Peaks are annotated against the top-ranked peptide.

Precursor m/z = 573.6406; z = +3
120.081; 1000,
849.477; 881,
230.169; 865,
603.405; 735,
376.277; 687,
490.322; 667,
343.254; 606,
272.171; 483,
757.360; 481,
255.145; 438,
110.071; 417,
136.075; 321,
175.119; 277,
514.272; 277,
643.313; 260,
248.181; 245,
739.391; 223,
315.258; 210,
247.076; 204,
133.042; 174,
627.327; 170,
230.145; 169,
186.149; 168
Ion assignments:
m/z 175.119: y1
m/z 272.171: y2
m/z 514.272: y4
m/z 643.313: y5
m/z 757.360: y6
m/z 343.254: b1
m/z 490.322: b2
m/z 603.405: b3
m/z 849.477: b5
m/z 255.145: y2-NH3
m/z 315.258: a1
m/z 247.076: internal-MD
m/z 120.081: imm. F
m/z 230.169: whole tag
Suggested sequence: (+229.16)-IFLMDLNEQNPR
Assignment confidence: confident
Elemental formula: C73[13C]4H124N19[15N]O22S
Calculated monoisotopic mass: 1717.9024 Da
Matched intensity: 74%
Bonds covered: 9 of 11
Protein's organism: Homo sapiens
Measured neutral mass: 1717.900 Da
Order not fixed by the main ion series: M4-D5, Q9-N10

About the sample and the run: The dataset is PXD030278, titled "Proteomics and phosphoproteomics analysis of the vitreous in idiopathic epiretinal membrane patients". This one is from Homo sapiens. The sample: material: vitreous humor. The digestion used trypsin. Data were collected with HCD fragmentation on Orbitrap Exploris 480.